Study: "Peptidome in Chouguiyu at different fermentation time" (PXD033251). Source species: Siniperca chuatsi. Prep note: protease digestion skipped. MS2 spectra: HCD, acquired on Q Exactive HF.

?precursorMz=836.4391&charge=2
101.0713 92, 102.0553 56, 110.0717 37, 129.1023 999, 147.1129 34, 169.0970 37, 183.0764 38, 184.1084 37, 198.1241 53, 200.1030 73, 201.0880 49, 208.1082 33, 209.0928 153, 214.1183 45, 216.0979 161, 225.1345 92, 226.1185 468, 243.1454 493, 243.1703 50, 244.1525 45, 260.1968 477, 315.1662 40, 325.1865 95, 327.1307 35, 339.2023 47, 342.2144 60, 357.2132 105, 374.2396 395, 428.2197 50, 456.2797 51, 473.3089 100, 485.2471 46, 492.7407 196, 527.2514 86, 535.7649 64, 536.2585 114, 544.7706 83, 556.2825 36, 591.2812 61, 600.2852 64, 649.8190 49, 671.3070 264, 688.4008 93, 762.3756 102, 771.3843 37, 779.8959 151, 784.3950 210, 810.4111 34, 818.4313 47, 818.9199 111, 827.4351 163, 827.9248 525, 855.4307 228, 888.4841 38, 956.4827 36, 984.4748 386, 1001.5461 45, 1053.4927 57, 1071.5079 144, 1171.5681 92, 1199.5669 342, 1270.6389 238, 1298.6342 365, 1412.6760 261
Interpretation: AQERADIAESQVNKL - 99%
Elemental formula: C69H118N22O26
Monoisotopic mass: 1670.8588 Da
Explained intensity: 70%
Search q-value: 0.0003
Assigned peaks:
101.0713 92 (immonium Q), 102.0553 56 (immonium E), 110.0717 37 (?), 129.1023 999 (?), 147.1129 34 (?), 169.0970 37 (?), 183.0764 38 (b2-17), 184.1084 37 (?), 198.1241 53 (?), 200.1030 73 (b2), 201.0880 49 (int(AE)), 208.1082 33 (?), 209.0928 153 (?), 214.1183 45 (int(VN)), 216.0979 161 (int(SQ)), 225.1345 92 (?), 226.1185 468 (?), 243.1454 493 (int(NK)), 243.1703 50 (y2-17), 244.1525 45 (?), 260.1968 477 (y2), 315.1662 40 (int(SQV)), 325.1865 95 (?), 327.1307 35 (?), 339.2023 47 (?), 342.2144 60 (int(VNK)), 357.2132 105 (y3-17), 374.2396 395 (y3), 428.2197 50 (b8(2+)), 456.2797 51 (y4-17), 473.3089 100 (y4), 485.2471 46 (b4), 492.7407 196 (b9(2+)), 527.2514 86 (b10-18(2+)), 535.7649 64 (?), 536.2585 114 (b10(2+)), 544.7706 83 (?), 556.2825 36 (b5), 591.2812 61 (b11-18(2+)), 600.2852 64 (b11(2+)), 649.8190 49 (b12(2+)), 671.3070 264 (b6), 688.4008 93 (y6), 762.3756 102 (b14-17(2+)), 771.3843 37 (?), 779.8959 151 (?), 784.3950 210 (b7), 810.4111 34 (?), 818.4313 47 (?), 818.9199 111 (?), 827.4351 163 (prec-18(2+)), 827.9248 525 (prec-17(2+)), 855.4307 228 (b8), 888.4841 38 (y8), 956.4827 36 (a9), 984.4748 386 (b9), 1001.5461 45 (?), 1053.4927 57 (b10-18), 1071.5079 144 (b10), 1171.5681 92 (a11), 1199.5669 342 (b11), 1270.6389 238 (a12), 1298.6342 365 (b12), 1412.6760 261 (b13)